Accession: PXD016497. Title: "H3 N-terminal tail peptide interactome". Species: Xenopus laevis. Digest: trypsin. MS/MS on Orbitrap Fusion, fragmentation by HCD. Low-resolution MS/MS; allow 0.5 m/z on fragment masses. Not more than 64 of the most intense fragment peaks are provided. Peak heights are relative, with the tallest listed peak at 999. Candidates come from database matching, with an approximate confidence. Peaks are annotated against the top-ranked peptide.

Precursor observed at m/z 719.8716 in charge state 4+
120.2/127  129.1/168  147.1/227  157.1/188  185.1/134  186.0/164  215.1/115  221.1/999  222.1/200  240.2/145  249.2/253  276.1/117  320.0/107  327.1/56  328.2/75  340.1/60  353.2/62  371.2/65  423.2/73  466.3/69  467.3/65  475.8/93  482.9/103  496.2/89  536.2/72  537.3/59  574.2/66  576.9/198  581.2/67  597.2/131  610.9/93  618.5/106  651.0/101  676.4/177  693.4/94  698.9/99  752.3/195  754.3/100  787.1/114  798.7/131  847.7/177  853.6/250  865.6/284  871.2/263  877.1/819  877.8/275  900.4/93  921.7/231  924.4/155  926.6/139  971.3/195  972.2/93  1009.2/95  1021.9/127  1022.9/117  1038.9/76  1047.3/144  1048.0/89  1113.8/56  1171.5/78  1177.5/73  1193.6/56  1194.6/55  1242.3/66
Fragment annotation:
m/z 221.1: a2
m/z 877.1: y22³⁺
m/z 249.2: b2
m/z 921.7: y15²⁺
m/z 147.1: y1
m/z 752.3: y12²⁺
m/z 971.3: y16²⁺
m/z 847.7: y7
m/z 129.1: y1-H2O
m/z 1021.9: y17²⁺
m/z 120.2: imm F
m/z 276.1: y2
m/z 320.0: b3
m/z 423.2: y3
m/z 536.2: y4
m/z 1113.8: b19²⁺
Match: TFAYTNHTVLPEALERWPVDLFEK, secure, 99%
Molecular formula: C135H198N32O38
Theoretical neutral mass: 2875.4545 Da
Mass error: +1.0 ppm
Bonds covered: 12 of 23
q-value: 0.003
Measured neutral mass: 2875.457 Da
Stretches of unproven order: T1-F2, Y4-H7, L10-E12, A13-W17, P18-V19